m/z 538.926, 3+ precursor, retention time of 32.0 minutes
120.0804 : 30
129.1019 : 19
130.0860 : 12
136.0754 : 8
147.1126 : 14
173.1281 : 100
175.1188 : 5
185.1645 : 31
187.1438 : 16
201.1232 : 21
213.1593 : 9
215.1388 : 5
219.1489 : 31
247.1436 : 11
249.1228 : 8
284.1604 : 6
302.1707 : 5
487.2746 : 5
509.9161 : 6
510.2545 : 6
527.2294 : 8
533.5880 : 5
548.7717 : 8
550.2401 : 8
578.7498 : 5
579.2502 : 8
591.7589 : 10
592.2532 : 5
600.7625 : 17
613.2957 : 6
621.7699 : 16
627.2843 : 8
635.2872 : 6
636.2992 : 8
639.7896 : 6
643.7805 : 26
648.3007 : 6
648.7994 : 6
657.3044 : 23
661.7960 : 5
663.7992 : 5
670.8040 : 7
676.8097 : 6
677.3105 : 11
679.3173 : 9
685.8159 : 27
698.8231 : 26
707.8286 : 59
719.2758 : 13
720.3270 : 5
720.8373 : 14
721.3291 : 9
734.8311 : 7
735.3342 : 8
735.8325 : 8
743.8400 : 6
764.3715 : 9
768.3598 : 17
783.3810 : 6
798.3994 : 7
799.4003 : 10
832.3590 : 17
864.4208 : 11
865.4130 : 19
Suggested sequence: SLTITGGGTLNAESQK plus a calcium ion in place of two protons (+37.947 Da), site not determined 40%
Neutral mass: 1613.756 Da
Annotated peaks: 147.1126 y1, 550.2401 y11^2, 600.7625 y12^2, 657.3044 y13^2, 707.8286 y14^2, 764.3715 y15^2, 509.9161 y15^3, 201.1232 b2, 302.1707 b3, 129.1019 y1-18, 130.0860 y1-17, 591.7589 y12-18^2, 592.2532 y12-17^2, 648.3007 y13-18^2, 698.8231 y14-18^2, 284.1604 b3-18, 173.1281 a2, 510.2545 y15^3 isotope, 648.7994 y13-18^2 isotope

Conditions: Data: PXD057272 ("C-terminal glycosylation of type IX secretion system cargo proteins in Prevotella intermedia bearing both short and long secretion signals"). organism=Prevotella intermedia ATCC 25611 = DSM 20706. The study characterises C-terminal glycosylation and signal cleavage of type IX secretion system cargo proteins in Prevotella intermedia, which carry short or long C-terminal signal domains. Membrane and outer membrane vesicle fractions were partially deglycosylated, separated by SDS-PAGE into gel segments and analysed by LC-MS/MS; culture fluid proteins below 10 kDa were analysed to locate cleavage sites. The sample: strain: ATCC 25611; medium: brain-heart infusion and tryptic soy broth with hemin, vitamin K and cysteine; time: 24 h growth. The enzyme used for digestion was trypsin. The spectra were recorded on Orbitrap Fusion Lumos.